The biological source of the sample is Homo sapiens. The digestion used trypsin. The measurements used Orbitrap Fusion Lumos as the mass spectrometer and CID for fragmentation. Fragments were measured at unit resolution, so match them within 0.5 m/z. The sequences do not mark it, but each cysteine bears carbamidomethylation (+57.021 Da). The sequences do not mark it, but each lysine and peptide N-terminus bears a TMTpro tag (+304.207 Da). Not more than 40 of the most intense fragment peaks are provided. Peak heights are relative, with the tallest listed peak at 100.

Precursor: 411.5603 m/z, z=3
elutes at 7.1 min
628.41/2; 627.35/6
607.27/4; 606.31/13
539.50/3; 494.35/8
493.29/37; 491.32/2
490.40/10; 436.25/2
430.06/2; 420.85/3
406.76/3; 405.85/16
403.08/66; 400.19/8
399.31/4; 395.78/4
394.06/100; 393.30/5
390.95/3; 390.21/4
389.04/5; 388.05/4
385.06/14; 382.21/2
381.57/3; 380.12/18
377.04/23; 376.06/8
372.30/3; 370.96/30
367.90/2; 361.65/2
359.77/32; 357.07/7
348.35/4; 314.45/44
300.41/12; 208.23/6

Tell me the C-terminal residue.
R = arginine.

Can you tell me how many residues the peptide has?
Its length is 9 residues.

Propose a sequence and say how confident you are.
- GQHLGSSSR	very likely

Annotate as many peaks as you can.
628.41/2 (b3 iso1); 627.35/6 (b3)
607.27/4 (y6 iso1); 606.31/13 (y6)
539.50/3 (unknown); 494.35/8 (y5 iso1)
493.29/37 (y5); 491.32/2 (b2 iso1)
490.40/10 (b2); 436.25/2 (unknown)
430.06/2 (unknown); 420.85/3 (unknown)
406.76/3 (unknown); 405.85/16 (precursor-H2O(3+))
403.08/66 (unknown); 400.19/8 (unknown)
399.31/4 (b5(2+)); 395.78/4 (unknown)
394.06/100 (unknown); 393.30/5 (unknown)
390.95/3 (unknown); 390.21/4 (unknown)
389.04/5 (unknown); 388.05/4 (unknown)
385.06/14 (unknown); 382.21/2 (unknown)
381.57/3 (unknown); 380.12/18 (unknown)
377.04/23 (unknown); 376.06/8 (unknown)
372.30/3 (y7(2+)); 370.96/30 (b4(2+))
367.90/2 (unknown); 361.65/2 (unknown)
359.77/32 (unknown); 357.07/7 (unknown)
348.35/4 (unknown); 314.45/44 (b3(2+))
300.41/12 (unknown); 208.23/6 (unknown)

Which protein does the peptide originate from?
Mediator of RNA polymerase II transcription subunit 12 (MED12, Q93074), residues 1454 to 1462.

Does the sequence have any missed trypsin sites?
It has none.